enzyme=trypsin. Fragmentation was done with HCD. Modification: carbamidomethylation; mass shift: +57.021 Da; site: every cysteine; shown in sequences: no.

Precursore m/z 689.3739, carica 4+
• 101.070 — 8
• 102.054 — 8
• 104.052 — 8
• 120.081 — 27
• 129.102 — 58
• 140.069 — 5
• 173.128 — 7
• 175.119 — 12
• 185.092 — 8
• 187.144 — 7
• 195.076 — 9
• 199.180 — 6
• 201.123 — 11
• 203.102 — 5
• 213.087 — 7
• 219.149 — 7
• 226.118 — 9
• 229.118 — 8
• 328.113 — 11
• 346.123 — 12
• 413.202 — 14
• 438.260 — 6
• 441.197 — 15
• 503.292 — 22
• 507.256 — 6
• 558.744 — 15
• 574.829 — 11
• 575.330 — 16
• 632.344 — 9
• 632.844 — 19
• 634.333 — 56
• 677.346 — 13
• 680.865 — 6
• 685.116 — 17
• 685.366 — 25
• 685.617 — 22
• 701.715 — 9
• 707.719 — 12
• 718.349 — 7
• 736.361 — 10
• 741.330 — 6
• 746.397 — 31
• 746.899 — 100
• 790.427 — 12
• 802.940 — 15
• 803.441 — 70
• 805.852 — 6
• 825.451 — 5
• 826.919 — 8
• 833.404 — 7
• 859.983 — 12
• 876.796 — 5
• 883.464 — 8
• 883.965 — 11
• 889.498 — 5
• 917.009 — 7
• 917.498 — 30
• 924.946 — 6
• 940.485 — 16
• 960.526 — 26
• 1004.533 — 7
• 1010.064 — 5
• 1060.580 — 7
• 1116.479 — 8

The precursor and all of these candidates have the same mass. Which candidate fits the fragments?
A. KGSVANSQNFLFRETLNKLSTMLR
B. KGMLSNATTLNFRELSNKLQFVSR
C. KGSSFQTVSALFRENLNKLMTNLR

C - KGSSFQTVSALFRENLNKLMTNLR.

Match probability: 99%
Ions assigned:
175.119: y1
503.292: y4
634.333: y5
438.260: y7(2+)
917.009: y15(2+)
960.526: y16(2+)
1010.064: y17(2+)
1060.580: y18(2+)
507.256: b5
736.361: b7
826.919: b15(2+)
883.464: b16(2+)
940.485: b17(2+)
1004.533: b18(2+)
707.719: b19(3+)
718.349: b7-H2O
685.116: prec-NH3(4+)
101.070: immonium Q
102.054: immonium E
104.052: immonium M
120.081: immonium F
685.366: prec-NH3(4+) isotope
685.617: prec-NH3(4+) 2nd isotope
883.965: b16(2+) isotope